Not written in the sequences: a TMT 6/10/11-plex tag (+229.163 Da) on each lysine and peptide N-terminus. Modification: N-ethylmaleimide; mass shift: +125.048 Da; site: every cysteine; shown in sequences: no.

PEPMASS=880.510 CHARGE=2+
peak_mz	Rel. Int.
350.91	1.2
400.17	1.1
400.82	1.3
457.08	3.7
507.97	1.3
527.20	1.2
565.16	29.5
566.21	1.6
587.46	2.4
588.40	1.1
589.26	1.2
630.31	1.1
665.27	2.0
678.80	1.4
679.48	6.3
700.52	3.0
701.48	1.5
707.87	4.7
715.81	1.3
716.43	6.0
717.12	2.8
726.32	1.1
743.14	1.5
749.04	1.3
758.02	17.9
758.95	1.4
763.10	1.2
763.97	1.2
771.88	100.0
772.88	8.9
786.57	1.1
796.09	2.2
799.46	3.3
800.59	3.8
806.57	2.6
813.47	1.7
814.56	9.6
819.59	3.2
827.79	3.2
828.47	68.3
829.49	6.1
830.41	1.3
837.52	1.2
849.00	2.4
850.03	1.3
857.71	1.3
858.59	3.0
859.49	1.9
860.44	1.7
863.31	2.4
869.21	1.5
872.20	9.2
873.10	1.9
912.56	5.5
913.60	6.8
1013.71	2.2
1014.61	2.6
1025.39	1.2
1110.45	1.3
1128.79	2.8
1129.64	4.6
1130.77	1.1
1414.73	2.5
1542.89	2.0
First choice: KIVITDCGQLS
Chance of being right: 99%
PTMs: only the fixed ones | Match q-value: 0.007 | From protein: Peptidyl-prolyl cis-trans isomerase F, mitochondrial (Ppif, Q99KR7) | Species: Mus musculus | Measured neutral mass: 1759.005 Da
Peaks accounted for: b6^2 565.16, b1 587.46, b1 M+1 588.40, b2 700.52, b2 M+1 701.48, b9^2 or a3 771.88, b3 799.46, b10^2 828.47, b4 912.56, b5 1013.71, b6 1128.79

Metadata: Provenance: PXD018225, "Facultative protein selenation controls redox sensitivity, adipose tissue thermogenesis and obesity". Source species: Mus musculus. The digestion used trypsin. The fragmentation method was CID, and the measurements were made on LTQ Orbitrap Velos. Fragment masses are of low resolution, good to about 0.5 m/z.